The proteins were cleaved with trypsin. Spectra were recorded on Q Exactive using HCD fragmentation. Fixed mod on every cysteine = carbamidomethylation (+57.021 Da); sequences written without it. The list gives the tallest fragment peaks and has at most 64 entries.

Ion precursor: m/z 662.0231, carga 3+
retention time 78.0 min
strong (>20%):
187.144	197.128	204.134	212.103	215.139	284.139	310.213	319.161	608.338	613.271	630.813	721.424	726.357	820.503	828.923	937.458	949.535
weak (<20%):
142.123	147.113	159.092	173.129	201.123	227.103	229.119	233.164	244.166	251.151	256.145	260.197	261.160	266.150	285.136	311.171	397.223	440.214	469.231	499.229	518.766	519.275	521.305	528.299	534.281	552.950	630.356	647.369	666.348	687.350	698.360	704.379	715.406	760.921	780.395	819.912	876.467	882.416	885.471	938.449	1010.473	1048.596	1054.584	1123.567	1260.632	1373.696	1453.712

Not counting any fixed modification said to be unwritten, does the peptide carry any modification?
Yes. The peptide carries the following: deamidation on N15.

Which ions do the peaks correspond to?
y1 (147.113) | y2 (204.134) | y3 (319.161) | y5 (519.275) | y6 (666.348) | y8 (882.416) | y9 (1010.473) | y10 (1123.567) | y11 (1260.632) | y11(2+) (630.813) | y12 (1373.696) | y12(2+) (687.350) | y13(2+) (780.395) | y14(2+) (828.923) | y14(3+) (552.950) | y15(2+) (885.471) | b2 (215.139) | y14-H2O(2+) (819.912) | y15-H2O(2+) (876.467) | b2-H2O (197.128) | b3-H2O (310.213) | a2 (187.144) | int SL-CO (173.129) | int SL (201.123) | int LN[Deamidated] (229.119) | int LH (251.151) | int PW-CO (256.145) | int PW (284.139) | int IPW (397.223) | int PWLH (534.281) | int PWLHI (647.369) | W immonium (159.092)

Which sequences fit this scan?
ITIPWLHIQTDFSLN[Deamidated]GK 99%